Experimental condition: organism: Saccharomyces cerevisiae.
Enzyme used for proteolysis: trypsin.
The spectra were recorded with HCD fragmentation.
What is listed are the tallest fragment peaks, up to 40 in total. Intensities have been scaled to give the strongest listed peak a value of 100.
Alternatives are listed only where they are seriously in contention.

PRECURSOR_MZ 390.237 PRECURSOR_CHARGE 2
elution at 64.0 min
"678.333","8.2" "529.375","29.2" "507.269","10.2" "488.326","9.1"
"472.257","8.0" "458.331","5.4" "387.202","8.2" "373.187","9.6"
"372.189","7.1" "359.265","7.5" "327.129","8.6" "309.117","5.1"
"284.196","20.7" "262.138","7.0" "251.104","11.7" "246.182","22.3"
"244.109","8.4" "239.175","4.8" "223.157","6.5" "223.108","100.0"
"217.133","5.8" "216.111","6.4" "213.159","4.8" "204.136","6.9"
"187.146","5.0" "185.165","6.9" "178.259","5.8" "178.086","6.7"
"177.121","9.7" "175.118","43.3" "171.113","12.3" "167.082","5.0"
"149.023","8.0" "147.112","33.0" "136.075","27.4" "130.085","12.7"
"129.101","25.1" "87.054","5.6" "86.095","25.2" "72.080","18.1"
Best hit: SYAVIVK
Probability correct: 98%
Close rivals: nothing close
Elemental formula: C37H62N8O10
Cleavages seen: 5 of 6
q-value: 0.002
Measured neutral mass: 778.459 Da
Residues whose order the peaks leave open: S1-Y2
Fragment ions:
y1 147.112
y2 246.182
y3 359.265
y4 458.331
y5 529.375
b2 251.104
y1-H2O 129.101
y1-NH3 130.085
a2 223.108
int(AV) 171.113
int(VI-CO) 185.165
int(VI) 213.159
int(AVI) 284.196
imm V 72.080
imm L/I 86.095
imm Y 136.075